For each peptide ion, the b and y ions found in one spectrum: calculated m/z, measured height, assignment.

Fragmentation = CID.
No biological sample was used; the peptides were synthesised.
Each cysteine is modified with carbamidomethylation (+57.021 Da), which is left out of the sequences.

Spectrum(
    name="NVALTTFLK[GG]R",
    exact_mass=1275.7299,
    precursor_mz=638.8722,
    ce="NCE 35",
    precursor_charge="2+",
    peak_list=[
    (1102.625,14,"b9"),
    (1063.626,57,"y8"),
    (992.589,39,"y7"),
    (879.505,100,"y6"),
    (860.488,11,"b8"),
    (778.457,65,"y5"),
    (747.404,8,"b7"),
    (677.409,50,"y4"),
    (600.335,10,"b6"),
    (581.851,48,"y9^2"),
    (551.816,1,"b9^2"),
    (532.317,47,"y8^2"),
    (530.341,50,"y3"),
    (499.287,18,"b5"),
    (496.798,5,"y7^2"),
    (440.256,6,"y6^2"),
    (417.257,45,"y2"),
    (398.240,24,"b4"),
    (285.156,44,"b3"),
    (214.119,27,"b2")
]
)

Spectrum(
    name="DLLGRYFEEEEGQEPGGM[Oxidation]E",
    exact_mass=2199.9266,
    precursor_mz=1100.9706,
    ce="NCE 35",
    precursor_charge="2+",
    peak_list=[
    (1906.845,4,"b17"),
    (1849.824,2,"b16"),
    (1695.750,100,"b14"),
    (1646.616,3,"y14"),
    (1566.707,49,"b13"),
    (1483.553,4,"y13"),
    (1438.649,8,"b12"),
    (1381.627,35,"b11"),
    (1336.484,11,"y12"),
    (1252.584,23,"b10"),
    (1207.442,11,"y11"),
    (1123.542,21,"b9"),
    (1078.399,16,"y10"),
    (1043.457,17,"y18^2"),
    (1027.444,28,"b18^2"),
    (994.499,22,"b8"),
    (986.915,6,"y17^2"),
    (953.926,38,"b17^2"),
    (949.357,17,"y9"),
    (930.373,10,"y16^2"),
    (925.416,5,"b16^2"),
    (896.905,2,"b15^2"),
    (865.457,19,"b7"),
    (848.378,2,"b14^2"),
    (820.314,19,"y8"),
    (783.857,1,"b13^2"),
    (763.293,4,"y7"),
    (719.828,1,"b12^2"),
    (718.388,5,"b6"),
    (691.317,3,"b11^2"),
    (635.234,19,"y6"),
    (626.796,4,"b10^2"),
    (555.325,7,"b5"),
    (506.192,86,"y5"),
    (409.139,2,"y4")
]
)

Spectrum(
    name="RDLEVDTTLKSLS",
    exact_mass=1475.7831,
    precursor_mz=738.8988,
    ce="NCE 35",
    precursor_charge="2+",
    peak_list=[
    (1205.662,3,"y11"),
    (1171.632,20,"b10"),
    (1043.537,100,"b9"),
    (963.536,4,"y9"),
    (930.453,24,"b8"),
    (864.467,3,"y8"),
    (829.405,12,"b7"),
    (749.440,7,"y7"),
    (728.357,17,"b6"),
    (686.378,54,"b12^2"),
    (660.848,1,"y12^2"),
    (648.393,3,"y6"),
    (629.836,58,"b11^2"),
    (613.330,16,"b5"),
    (603.335,3,"y11^2"),
    (586.320,4,"b10^2"),
    (547.345,4,"y5"),
    (546.793,1,"y10^2"),
    (514.262,12,"b4"),
    (434.261,11,"y4"),
    (385.219,2,"b3"),
    (272.135,2,"b2")
]
)

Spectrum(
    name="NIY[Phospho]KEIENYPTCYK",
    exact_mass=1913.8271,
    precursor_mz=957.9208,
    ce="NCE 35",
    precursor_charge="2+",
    peak_list=[
    (1768.729,2,"b13"),
    (1687.707,4,"y12"),
    (1605.666,2,"b12"),
    (1445.635,14,"b11"),
    (1444.678,17,"y11"),
    (1316.583,29,"y10"),
    (1247.534,33,"b9"),
    (1187.540,30,"y9"),
    (1084.471,22,"b8"),
    (1074.456,57,"y8"),
    (970.428,12,"b7"),
    (945.413,45,"y7"),
    (900.899,12,"y13^2"),
    (884.868,9,"b13^2"),
    (844.357,65,"y12^2"),
    (841.386,33,"b6"),
    (831.371,46,"y6"),
    (803.336,2,"b12^2"),
    (728.302,24,"b5"),
    (722.842,4,"y11^2"),
    (672.797,3,"b10^2"),
    (668.307,100,"y5"),
    (624.271,3,"b9^2"),
    (599.259,10,"b4"),
    (571.254,7,"y4"),
    (542.739,3,"b8^2"),
    (537.732,2,"y8^2"),
    (485.718,1,"b7^2"),
    (473.210,2,"y7^2"),
    (471.164,21,"b3"),
    (470.207,8,"y3"),
    (310.176,3,"y2")
]
)

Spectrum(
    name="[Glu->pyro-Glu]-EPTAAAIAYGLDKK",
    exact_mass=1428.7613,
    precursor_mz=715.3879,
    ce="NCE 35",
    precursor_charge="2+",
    peak_list=[
    (1283.663,8,"b13"),
    (1221.684,2,"y12"),
    (1120.636,1,"y11"),
    (1049.599,24,"y10"),
    (1040.541,4,"b11"),
    (978.562,69,"y9"),
    (927.457,14,"b10"),
    (907.525,65,"y8"),
    (870.436,6,"b9"),
    (794.441,100,"y7"),
    (723.404,23,"y6"),
    (707.372,25,"b8"),
    (659.872,3,"y13^2"),
    (642.335,2,"b13^2"),
    (636.335,39,"b7"),
    (611.346,14,"y12^2"),
    (560.340,30,"y5"),
    (525.303,8,"y10^2"),
    (523.251,77,"b6"),
    (503.319,38,"y4"),
    (489.785,2,"y9^2"),
    (454.266,4,"y8^2"),
    (452.214,83,"b5"),
    (390.235,5,"y3"),
    (381.177,54,"b4"),
    (310.140,20,"b3"),
    (275.208,18,"y2"),
    (209.092,4,"b2")
]
)

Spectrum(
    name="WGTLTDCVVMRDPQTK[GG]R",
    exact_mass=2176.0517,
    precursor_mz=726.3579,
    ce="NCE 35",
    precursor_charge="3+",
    peak_list=[
    (1434.650,2,"b12"),
    (1032.482,2,"b9"),
    (1014.544,2,"y7"),
    (1001.977,4,"b16^2"),
    (995.993,29,"y16^2"),
    (967.483,36,"y15^2"),
    (933.413,1,"b8"),
    (916.959,31,"y14^2"),
    (860.417,100,"y13^2"),
    (858.443,5,"y6"),
    (834.345,1,"b7"),
    (809.893,42,"y12^2"),
    (752.380,36,"y11^2"),
    (743.416,28,"y5"),
    (717.829,36,"b12^2"),
    (674.314,7,"b6"),
    (672.364,15,"y10^2"),
    (660.315,3,"b11^2"),
    (646.363,6,"y4"),
    (622.830,13,"y9^2"),
    (573.296,21,"y8^2"),
    (559.287,3,"b5"),
    (518.305,3,"y3"),
    (507.776,16,"y7^2"),
    (458.240,4,"b4"),
    (429.725,3,"y6^2"),
    (372.212,17,"y5^2"),
    (345.156,10,"b3"),
    (323.685,1,"y4^2"),
    (244.108,4,"b2")
]
)